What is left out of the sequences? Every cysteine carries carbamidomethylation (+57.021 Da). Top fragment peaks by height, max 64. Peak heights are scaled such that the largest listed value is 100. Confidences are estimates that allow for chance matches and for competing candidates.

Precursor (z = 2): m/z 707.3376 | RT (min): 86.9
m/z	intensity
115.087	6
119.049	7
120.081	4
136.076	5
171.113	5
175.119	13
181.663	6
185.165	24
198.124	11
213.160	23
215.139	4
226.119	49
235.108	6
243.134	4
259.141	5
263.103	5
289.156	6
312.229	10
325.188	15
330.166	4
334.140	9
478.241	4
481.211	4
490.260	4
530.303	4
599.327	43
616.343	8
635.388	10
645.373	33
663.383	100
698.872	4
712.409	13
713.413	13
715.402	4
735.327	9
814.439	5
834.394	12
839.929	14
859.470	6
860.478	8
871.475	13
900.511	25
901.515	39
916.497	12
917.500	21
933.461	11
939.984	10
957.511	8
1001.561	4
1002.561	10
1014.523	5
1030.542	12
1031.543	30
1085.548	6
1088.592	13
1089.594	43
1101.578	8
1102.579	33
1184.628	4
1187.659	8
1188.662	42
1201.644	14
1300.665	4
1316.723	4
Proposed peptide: DFAFVVSSEADAR
Estimated probability: 90%
Modified residues: none
Molecular formula: C62H92N16O22
Calculated monoisotopic mass: 1412.6572 Da
Error: +2.4 ppm
Protein match: Probable fatty acid synthase Fas (Fatty acid synthetase) (fas, P95029)
Protein positions: 2546-2558
Protein's organism: Mycobacterium tuberculosis
Precursor neutral mass: 1412.661 Da
Order not fixed by the main ion series: D1-F2, S7-A12
Peak annotations: 175.119: y1; 735.327: y7; 834.394: y8; 933.461: y9; 263.103: b2; 334.140: b3; 481.211: b4; 235.108: a2; 120.081: immonium F
Probable co-eluting peptide: LVVANGFLPAAQGR, 2+, precursor 706.90. Ions: 213.160: b2; 312.229: b3; 599.327: y6; 712.409: y7; 916.497: y9; 1030.542: y10; 1101.578: y11

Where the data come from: Sample source (organism): Mycobacterium tuberculosis H37Rv. Proteolytic enzyme: trypsin. Instrument of acquisition: Orbitrap Eclipse.